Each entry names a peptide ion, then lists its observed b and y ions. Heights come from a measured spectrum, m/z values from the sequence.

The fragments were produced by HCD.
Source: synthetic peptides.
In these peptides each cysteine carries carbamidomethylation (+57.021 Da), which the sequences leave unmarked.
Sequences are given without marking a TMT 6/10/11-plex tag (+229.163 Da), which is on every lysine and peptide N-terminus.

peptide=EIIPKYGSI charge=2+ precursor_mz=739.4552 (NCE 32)
359.213; 50 b1+
447.268; 4 y6++
472.297; 62 b2+
520.349; 24 b5++
585.381; 86 b3+
601.881; 28 b6++
630.392; 20 b7++
673.908; 28 b8++
796.477; 5 y5+
893.529; 100 y6+
1006.613; 21 y7+
1119.698; 12 y8+

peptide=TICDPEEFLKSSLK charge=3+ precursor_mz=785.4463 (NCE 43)
331.218; 100 b1+
376.276; 57 y1+
444.302; 33 b2+
489.360; 15 y2+
510.845; 8 y5++
567.387; 4 y6++
604.333; 15 b3+
640.921; 9 y7++
663.424; 34 y4+
705.442; 8 y8++
719.360; 100 b4+
769.963; 2 y9++
816.412; 2 b5+
818.490; 29 y10++
846.458; 2 b10++
876.003; 2 y11++
889.974; 1 b11++
933.490; 2 b12++
945.455; 7 b6+
956.018; 1 y12++
1012.561; 1 y13++
1020.682; 7 y5+
1074.497; 9 b7+
1133.766; 3 y6+
1221.566; 4 b8+
1280.834; 2 y7+
1334.650; 1 b9+

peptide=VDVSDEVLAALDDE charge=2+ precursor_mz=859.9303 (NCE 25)
148.060; 13 y1+
263.087; 41 y2+
378.114; 33 y3+
491.198; 62 y4+
562.235; 44 y5+
633.273; 31 y6+
745.393; 15 b5+
746.357; 15 y7+
874.436; 46 b6+
973.504; 100 b7+
1086.588; 59 b8+
1157.625; 74 b9+
1228.662; 49 b10+
1341.746; 5 b11+

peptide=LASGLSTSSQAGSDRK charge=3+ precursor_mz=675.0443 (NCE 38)
266.692; 100 y2++
324.206; 4 y3++
343.254; 70 b1+
367.722; 2 y4++
376.276; 32 y1+
396.232; 7 y5++
414.291; 40 b2+
431.751; 11 y6++
495.780; 6 y7++
501.323; 18 b3+
532.377; 22 y2+
539.296; 9 y8++
558.345; 33 b4+
582.812; 10 y9++
633.336; 8 y10++
647.404; 2 y3+
671.429; 38 b5+
676.852; 23 y11++
733.394; 6 y12++
734.436; 3 y4+
758.461; 24 b6+
761.905; 23 y13++
791.457; 11 y5+
805.421; 37 y14++
824.429; 6 b15++
840.939; 70 y15++
859.509; 9 b7+
862.494; 11 y6+
946.541; 6 b8+
990.553; 4 y7+
1033.573; 4 b9+
1077.585; 7 y8+
1161.631; 3 b10+
1164.617; 5 y9+
1265.665; 4 y10+
1352.697; 6 y11+
1465.781; 1 y12+
1491.749; 3 b14+

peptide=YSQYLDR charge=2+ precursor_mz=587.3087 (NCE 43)
175.119; 100 y1+
290.146; 7 y2+
393.234; 15 b1+
403.230; 4 y3+
480.266; 19 b2+
566.293; 7 y4+
608.324; 43 b3+
771.387; 20 b4+
781.384; 11 y6+
884.472; 4 b5+
999.498; 9 b6+